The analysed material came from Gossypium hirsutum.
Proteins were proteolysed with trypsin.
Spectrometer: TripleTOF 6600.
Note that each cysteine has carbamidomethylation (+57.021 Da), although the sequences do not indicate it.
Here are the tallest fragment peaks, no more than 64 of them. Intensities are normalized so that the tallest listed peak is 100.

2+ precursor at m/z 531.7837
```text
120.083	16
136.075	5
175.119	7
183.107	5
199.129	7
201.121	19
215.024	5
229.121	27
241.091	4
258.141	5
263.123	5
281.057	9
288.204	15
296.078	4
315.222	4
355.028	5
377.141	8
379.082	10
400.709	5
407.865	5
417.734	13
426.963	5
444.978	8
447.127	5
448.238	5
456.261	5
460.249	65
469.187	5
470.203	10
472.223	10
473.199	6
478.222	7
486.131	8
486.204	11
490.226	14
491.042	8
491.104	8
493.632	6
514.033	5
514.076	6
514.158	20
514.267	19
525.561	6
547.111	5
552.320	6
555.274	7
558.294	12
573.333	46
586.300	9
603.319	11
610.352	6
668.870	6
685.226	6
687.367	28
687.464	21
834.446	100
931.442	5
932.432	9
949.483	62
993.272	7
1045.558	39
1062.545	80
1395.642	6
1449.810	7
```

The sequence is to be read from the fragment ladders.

The precursor ion (m/z 531.7837, charge 2+) has a neutral mass of 1061.553 Da.

The y series goes from the C-terminus, and its starting value is water plus a proton (19.018):
y1 175.119: +156.101 = R
y2 288.204: +113.085 = L/I
y4 460.249: +172.045 = a gap (could be D + G, in either order)
y5 573.333: +113.084 = L/I
y6 687.367: +114.034 = N
y7 834.446: +147.079 = F
y8 949.483: +115.037 = D
What is left from the last y ion to MH+: 113.08 = L/I

The b ions, taken from the N-terminus, build up from a proton (1.007):
b2 229.121: +228.114 = a gap (could be D + L/I, or E + V, in either order)
b4 490.226: +261.105 = a gap (could be F + N, in either order)
b5 603.319: +113.093 = L/I

Partial sequence: LDFNL[172.045]LR. Any L could be I.

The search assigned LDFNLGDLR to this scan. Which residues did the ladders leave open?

172.045 Da is GD, whose residues add up to 172.048.
The peptide's calculated mass is 1061.551 Da.

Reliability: 99%
Annotation: 120.083 [immonium F]; 175.119 [y1]; 201.121 [a2]; 229.121 [b2]; 288.204 [y2]; 417.734 [y7(2+)]; 460.249 [y4]; 472.223 [b4-18]; 473.199 [b4-17]; 490.226 [b4]; 573.333 [y5]; 603.319 [b5]; 687.367 [y6]; 834.446 [y7]; 932.432 [y8-17]; 949.483 [y8]